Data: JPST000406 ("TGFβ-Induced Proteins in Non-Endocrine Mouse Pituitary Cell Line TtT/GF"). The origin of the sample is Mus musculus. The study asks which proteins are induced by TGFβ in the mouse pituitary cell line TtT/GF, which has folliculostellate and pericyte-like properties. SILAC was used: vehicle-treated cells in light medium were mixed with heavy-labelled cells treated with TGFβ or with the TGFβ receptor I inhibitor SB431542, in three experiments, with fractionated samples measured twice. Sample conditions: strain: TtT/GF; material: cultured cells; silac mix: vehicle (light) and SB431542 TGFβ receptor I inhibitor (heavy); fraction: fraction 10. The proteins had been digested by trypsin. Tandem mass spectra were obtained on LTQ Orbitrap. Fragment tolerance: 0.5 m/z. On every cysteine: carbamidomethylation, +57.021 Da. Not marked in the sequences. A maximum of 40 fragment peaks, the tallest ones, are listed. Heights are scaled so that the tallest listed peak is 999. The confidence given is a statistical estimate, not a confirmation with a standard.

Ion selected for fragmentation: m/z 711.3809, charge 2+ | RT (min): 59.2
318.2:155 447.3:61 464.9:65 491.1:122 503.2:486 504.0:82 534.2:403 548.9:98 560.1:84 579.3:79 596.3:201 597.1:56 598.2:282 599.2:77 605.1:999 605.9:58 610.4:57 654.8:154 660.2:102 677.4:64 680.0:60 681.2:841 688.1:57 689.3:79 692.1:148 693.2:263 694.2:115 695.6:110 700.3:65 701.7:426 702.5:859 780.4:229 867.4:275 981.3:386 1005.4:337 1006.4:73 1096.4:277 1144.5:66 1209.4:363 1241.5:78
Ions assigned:
318.2 y2 +HR(+6)
447.3 y3 +E
534.2 y4 +S
681.2 y5 +F
780.4 y6 +V
867.4 y7 +S
981.3 y8 +N
491.1 y8++
1096.4 y9 +D
548.9 y9++
1209.4 y10 +L
605.1 y10++
654.8 y11++ +V
1241.5 b11
596.3 y10-H2O++
702.5 p-H2O++
Interpretation: IVLDNSVFSEHR(+6)
Posterior probability: 99%
Formula: C56[13C]6H98N18O20 | Calculated mass: 1420.7406 Da | Matched intensity: 63% | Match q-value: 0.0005 | Observed mass: 1420.747 Da